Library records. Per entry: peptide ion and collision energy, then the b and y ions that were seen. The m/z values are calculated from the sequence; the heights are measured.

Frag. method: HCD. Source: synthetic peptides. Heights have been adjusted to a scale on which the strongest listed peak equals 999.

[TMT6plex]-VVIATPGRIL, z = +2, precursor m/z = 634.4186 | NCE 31
245.1860 110 y2+
329.2386 859 b1+
428.3070 579 b2+
512.3292 999 b8++
541.3911 320 b3+
555.3613 350 y5+
568.8713 230 b9++
656.4090 170 y6+
713.4759 639 b5+
727.4461 390 y7+
840.5302 450 y8+
939.5986 689 y9+

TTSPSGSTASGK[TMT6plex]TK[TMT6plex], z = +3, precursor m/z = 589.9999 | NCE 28
203.1026 123 b2+
290.1347 31 b3+
446.3050 77 y4++
477.3234 31 y2+
489.8210 138 y5++
525.3396 123 y6++
575.8635 169 y7++
619.3795 154 y8++
647.8902 231 y9++
691.4062 246 y10++
739.9326 999 y11++
783.4486 584 y12++

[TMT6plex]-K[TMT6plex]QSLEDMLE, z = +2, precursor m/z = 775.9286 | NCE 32
148.0604 20 y1+
261.1445 40 y2+
458.3050 30 b4++
522.8263 100 b5++
580.3398 999 b6++
587.4281 20 b1+
645.8600 350 b7++
702.4020 160 b8++
802.5187 10 b3+
1044.6454 10 b5+
1159.6724 40 b6+
1290.7128 10 b7+

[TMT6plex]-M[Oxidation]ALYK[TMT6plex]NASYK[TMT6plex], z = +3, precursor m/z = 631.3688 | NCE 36
376.2757 390 y1+
377.2056 160 b1+
448.2427 90 b2+
539.3391 420 y2+
541.3276 70 b5++
561.3268 90 b3+
584.8582 260 y6++
598.3491 120 b6++
626.3711 869 y3+
633.8677 80 b7++
666.3898 390 y7++
677.3837 90 b8++
697.4082 320 y4+
722.9318 390 y8++
724.3901 50 b4+
758.4504 999 y9++
811.4511 410 y5+
1168.7090 40 y6+
1444.8564 60 y8+

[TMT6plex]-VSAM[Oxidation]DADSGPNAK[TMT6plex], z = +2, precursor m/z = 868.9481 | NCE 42
329.2386 999 b1+
376.2757 839 y1+
416.2707 689 b2+
447.3128 440 y2+
487.3078 410 b3+
561.3558 50 y3+
634.3431 20 b4+
658.4086 450 y4+
715.4300 420 y5+
749.3701 60 b5+
802.4620 569 y6+
917.4890 80 y7+
935.4341 30 b7+
988.5261 180 y8+
1079.4877 20 b9+
1103.5530 80 y9+

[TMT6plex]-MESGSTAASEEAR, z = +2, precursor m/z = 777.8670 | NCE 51
175.1190 999 y1+
246.1561 589 y2+
361.2107 310 b1+
375.1987 130 y3+
490.2533 340 b2+
504.2412 80 y4+
577.2853 180 b3+
634.3068 340 b4+
721.3388 310 b5+
822.3865 210 b6+
893.4236 120 b7+
1065.4807 60 y11+

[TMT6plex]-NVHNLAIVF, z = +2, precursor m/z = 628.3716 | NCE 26
265.1547 30 y2+
347.6953 70 b4++
404.2374 200 b5++
439.7559 999 b6++
496.2979 579 b7++
545.8322 140 b8++
580.3405 20 b3+
694.3834 20 b4+
807.4675 20 b5+
878.5046 60 b6+
991.5886 40 b7+